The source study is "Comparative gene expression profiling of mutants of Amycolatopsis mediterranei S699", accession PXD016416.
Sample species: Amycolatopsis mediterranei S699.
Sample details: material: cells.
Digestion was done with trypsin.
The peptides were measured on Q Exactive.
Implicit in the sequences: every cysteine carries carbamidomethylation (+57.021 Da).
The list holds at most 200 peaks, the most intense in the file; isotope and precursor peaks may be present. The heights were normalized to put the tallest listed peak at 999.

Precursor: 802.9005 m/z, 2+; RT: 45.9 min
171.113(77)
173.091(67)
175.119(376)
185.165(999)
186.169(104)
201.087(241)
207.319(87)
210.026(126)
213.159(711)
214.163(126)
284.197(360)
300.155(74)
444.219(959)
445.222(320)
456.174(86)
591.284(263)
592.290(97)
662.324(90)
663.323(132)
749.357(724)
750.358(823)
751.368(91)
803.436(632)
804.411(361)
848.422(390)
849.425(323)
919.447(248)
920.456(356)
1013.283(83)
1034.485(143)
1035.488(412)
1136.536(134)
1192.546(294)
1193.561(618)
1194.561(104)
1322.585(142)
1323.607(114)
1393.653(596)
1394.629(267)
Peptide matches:
#1 LVAEGTDAVSAFPGDR	0.99
PTMs: none
Calculated monoisotopic mass: 1603.7842 Da
Explained intensity: 58%
Bonds covered: 11 of 15
From protein: 6-deoxyerythronolide-B synthase (RAM_03170, A0A9R0NR77)
Observed mass: 1603.786 Da
Order taken from the database: L1-V2, G5-T6, P13-D15
Assigned peaks:
int VA	171.11
int AE-CO	173.09
y1	175.12
a2	185.17
a2 M+1	186.17
int AE	201.09
b2	213.16
b2 M+1	214.16
b3	284.20
int VAE	300.16
y4	444.22
y4 M+1	445.22
y5	591.28
y5 M+1	592.29
y6	662.32
y7	749.36
y8	848.42
y8 M+1	849.43
y9	919.45
y10	1034.49
y12	1192.55